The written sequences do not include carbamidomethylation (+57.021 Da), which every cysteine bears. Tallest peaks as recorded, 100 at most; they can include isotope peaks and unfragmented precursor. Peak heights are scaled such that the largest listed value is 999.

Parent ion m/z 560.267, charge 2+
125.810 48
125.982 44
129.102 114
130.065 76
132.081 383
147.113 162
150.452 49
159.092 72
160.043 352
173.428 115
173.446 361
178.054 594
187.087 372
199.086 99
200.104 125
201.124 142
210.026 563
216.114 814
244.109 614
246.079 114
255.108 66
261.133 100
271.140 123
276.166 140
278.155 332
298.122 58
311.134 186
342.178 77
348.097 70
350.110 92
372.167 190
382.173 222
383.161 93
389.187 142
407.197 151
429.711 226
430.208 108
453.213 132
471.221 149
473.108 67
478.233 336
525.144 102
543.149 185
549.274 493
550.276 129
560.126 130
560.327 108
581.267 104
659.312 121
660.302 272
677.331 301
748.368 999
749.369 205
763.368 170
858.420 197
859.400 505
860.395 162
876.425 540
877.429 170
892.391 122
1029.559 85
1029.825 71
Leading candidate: GWQAQAAEMK
Estimated probability: 99%
Alternatives: nothing close
Elemental formula: C48H74N14O15S; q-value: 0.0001; Protein: Coiled-coil domain-containing protein 13 (Ccdc13, D3YV10)
Explained peaks:
ion	m/z
y(1)	147.113
y(2)	278.155
y(3)	407.197
y(4)	478.233
y(5)	549.274
y(6)	677.331
y(7)	748.368
y(8)	876.425
b(2)	244.109
b(3)	372.167
y(1)-H2O	129.102
y(3)-H2O	389.187
y(6)-NH3	660.302
y(8)-H2O	858.420
y(8)-NH3	859.400
y(8)-H2O^2+	429.711
a(2)	216.114
internal-QA	200.104
internal-AQA	271.140
internal-AQAA	342.178
W immonium	159.092
y(5) isotope	550.276
y(7) isotope	749.369
y(8) isotope	877.429

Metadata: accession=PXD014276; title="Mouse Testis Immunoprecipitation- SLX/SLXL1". The sample was obtained from Mus musculus. Conditions of this sample: material: testis lysate; treatment: SLX/SLXL1 antibody immunoprecipitation. Protein digestion was performed with trypsin. Fragmented using HCD.